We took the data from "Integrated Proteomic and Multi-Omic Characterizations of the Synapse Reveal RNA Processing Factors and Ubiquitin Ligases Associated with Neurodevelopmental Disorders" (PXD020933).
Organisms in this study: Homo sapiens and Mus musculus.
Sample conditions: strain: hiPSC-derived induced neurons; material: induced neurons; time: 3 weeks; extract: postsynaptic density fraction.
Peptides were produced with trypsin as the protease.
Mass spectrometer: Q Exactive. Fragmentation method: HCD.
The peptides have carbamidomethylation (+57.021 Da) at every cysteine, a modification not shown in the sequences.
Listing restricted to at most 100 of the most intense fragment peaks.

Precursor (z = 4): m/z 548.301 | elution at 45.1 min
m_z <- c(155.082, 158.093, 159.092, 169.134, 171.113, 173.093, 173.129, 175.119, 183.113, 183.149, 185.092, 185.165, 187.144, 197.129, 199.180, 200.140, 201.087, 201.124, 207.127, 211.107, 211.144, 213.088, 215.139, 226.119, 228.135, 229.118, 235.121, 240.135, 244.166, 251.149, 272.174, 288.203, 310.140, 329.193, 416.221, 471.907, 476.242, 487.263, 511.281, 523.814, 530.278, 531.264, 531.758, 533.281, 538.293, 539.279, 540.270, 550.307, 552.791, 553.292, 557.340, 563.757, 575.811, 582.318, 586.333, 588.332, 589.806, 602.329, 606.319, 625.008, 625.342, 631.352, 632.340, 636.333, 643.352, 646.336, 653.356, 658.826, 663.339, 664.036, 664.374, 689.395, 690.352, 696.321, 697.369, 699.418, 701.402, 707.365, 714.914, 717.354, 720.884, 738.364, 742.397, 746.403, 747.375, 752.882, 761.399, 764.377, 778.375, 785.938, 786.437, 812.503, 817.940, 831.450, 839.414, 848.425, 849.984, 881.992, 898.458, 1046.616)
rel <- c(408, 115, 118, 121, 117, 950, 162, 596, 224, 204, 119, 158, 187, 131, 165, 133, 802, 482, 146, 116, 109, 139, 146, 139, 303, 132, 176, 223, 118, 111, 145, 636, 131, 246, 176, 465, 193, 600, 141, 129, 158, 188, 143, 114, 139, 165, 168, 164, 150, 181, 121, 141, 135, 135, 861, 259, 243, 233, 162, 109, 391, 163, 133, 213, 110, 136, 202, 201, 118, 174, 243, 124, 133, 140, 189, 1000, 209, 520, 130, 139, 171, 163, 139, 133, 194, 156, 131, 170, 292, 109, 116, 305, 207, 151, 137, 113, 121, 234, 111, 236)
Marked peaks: y1 175.119, y3 329.193, y5 487.263, y6 586.333, y7 699.418, y8 812.503, y10 1046.616, y10(2+) 523.814, y13(2+) 697.369, y14(2+) 761.399, y15(2+) 817.940, y16(2+) 881.992, y16(3+) 588.332, y18(3+) 664.036, b2 201.087, y1-NH3 158.093, y14-NH3(2+) 752.882, y15-CH4SO(2+) 785.938, y16-CH4SO(2+) 849.984, b5-NH3 539.279, a2 173.093, y18(3+)+i 664.374, y15-CH4SO(2+)+i 786.437
Rank 1: AEVQKLQM[Oxidation]EAPHIIVGTPGR [99%]
Calculated mass: 2189.1627 Da
Bonds covered: 12 of 19
Precursor neutral mass: 2189.175 Da